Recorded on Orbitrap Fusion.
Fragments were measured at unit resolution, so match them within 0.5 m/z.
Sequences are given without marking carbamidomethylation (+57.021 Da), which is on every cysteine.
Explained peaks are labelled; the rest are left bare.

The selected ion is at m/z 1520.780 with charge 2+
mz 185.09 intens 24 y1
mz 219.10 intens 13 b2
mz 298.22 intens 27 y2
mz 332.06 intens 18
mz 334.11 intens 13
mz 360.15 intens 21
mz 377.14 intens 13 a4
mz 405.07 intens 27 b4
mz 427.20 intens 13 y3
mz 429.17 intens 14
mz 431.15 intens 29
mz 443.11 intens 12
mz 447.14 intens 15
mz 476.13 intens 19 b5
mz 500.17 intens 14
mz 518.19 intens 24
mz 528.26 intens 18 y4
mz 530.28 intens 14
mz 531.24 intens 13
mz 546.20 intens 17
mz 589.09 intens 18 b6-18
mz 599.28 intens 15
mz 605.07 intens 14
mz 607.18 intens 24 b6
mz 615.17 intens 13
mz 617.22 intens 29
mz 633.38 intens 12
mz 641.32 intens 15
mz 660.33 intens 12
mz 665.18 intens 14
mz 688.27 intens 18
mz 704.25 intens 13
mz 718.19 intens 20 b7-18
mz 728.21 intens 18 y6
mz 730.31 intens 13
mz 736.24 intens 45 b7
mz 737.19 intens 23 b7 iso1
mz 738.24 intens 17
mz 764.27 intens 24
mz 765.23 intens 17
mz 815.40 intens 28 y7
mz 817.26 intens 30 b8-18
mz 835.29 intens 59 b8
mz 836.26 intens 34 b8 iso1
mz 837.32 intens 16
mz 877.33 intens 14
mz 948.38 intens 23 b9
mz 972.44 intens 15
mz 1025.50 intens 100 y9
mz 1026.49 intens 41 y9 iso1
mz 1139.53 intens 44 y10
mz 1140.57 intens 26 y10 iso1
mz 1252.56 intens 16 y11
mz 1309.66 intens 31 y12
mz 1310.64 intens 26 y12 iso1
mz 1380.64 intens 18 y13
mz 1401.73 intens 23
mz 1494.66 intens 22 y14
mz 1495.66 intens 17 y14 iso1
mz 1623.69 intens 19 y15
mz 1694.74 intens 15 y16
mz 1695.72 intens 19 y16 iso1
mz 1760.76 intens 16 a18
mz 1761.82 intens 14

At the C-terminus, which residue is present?
Arginine, written R.

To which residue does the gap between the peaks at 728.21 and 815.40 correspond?
A gap of 87.19 fits serine (S), residue mass 87.03.

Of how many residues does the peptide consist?
29 amino acid residues.

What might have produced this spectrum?
AFADAMEVIPSTLAENAGLNPISTVTELR(+10.01) (confident)